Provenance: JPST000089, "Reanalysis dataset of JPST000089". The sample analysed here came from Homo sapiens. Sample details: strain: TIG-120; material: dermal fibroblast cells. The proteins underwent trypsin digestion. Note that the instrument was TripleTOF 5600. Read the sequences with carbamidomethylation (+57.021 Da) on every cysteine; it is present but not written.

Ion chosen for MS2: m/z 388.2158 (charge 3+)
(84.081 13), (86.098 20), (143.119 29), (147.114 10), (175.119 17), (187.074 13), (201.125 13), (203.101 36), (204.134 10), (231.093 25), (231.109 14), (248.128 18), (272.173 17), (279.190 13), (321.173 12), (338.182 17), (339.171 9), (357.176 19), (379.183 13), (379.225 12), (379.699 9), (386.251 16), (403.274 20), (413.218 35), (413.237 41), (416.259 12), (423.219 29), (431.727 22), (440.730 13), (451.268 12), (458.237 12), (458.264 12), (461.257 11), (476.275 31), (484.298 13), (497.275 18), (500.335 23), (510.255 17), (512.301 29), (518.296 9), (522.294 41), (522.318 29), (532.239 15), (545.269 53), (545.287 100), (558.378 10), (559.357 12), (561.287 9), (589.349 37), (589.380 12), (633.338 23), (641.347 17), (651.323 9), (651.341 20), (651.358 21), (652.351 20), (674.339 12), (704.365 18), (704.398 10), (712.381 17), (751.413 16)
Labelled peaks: 175.12 = y1 +R, 338.18 = y2 +Y, 451.27 = y3 +L, 522.29 = y4 +A, 651.34 = y5 +E, 413.22 = b3 +RQQ, 512.30 = b4 +V, 641.35 = b5 +E, 321.17 = b5++, 712.38 = b6 +A, 413.24 = b7++ +L, 633.34 = y5-H2O, 484.30 = a4, 357.18 = int QVE, 86.10 = Imm-L/I
Assignment: RQQVEALYR (prob. 0.98)
Mods: none; Precursor mass error: +0.1 ppm; Cleavages seen: 6 of 8; From protein: Small ribosomal subunit protein uS2m (MRPS2, Q9Y399); Protein positions: 264-272; Species: Homo sapiens